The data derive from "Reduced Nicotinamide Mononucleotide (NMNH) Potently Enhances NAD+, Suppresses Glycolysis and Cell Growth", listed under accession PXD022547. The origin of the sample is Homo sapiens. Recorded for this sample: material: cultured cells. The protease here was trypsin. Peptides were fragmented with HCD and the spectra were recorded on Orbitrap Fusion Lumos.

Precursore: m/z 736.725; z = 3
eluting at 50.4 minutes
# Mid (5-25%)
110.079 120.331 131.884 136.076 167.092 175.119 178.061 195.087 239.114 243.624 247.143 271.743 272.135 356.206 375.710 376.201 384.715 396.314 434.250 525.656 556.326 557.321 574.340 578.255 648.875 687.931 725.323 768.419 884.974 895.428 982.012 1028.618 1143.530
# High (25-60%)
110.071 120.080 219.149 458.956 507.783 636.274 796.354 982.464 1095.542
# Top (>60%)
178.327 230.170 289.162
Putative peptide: FVGHTK[TMT6plex]DVLSVAFSSDNR
Match confidence: firm, 99%
Molecular formula: C95[13C]4H155N26[15N]O30; Explained intensity: 62%; Backbone bonds with an ion: 10 of 17; Protein: Small ribosomal subunit protein RACK1 (RACK1, P63244); Taxon: Homo sapiens; Observed mass: 2207.153 Da
What each peak is: 289.162 y2; 230.170 tag ion; 120.080 immonium F; 110.071 immonium H; 796.354 y7; 1095.542 y10; 219.149 a2; 982.464 y9; 507.783 b7^2; 175.119 y1; 725.323 y6; 895.428 y8; 574.340 int. TK[TMT6plex]D; 578.255 y5; 195.087 int. GH; 272.135 y2-NH3; 167.092 int. GH-CO; 557.321 b8^2; 556.326 int. TK[TMT6plex]D-H2O; 247.143 b2; 239.114 int. HT